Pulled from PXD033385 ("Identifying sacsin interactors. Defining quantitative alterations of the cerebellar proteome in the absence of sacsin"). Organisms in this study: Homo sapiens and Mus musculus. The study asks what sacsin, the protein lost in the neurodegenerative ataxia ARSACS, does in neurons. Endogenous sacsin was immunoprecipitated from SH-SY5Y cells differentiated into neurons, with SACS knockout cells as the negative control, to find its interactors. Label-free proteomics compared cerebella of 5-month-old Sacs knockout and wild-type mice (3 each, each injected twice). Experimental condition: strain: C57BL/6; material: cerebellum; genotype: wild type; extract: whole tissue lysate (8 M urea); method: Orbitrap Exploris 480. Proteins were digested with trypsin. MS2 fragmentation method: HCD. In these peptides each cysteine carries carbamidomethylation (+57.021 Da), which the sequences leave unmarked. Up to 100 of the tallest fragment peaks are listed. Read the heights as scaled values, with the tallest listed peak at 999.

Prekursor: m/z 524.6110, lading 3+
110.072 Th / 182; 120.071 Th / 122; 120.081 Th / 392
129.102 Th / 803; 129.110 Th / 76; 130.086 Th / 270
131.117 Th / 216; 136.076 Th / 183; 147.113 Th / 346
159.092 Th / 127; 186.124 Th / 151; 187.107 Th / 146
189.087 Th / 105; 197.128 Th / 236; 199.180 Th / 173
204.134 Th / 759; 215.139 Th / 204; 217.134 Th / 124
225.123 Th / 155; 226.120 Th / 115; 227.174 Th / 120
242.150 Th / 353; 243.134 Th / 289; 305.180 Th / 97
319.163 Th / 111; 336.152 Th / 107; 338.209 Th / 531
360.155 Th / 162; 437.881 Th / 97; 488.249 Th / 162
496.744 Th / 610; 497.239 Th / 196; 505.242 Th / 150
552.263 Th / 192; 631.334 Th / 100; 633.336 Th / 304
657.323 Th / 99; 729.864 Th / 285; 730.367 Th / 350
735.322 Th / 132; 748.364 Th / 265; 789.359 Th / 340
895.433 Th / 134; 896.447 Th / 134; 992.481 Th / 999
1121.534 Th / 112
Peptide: no reliable match
Measured neutral mass: 1570.811 Da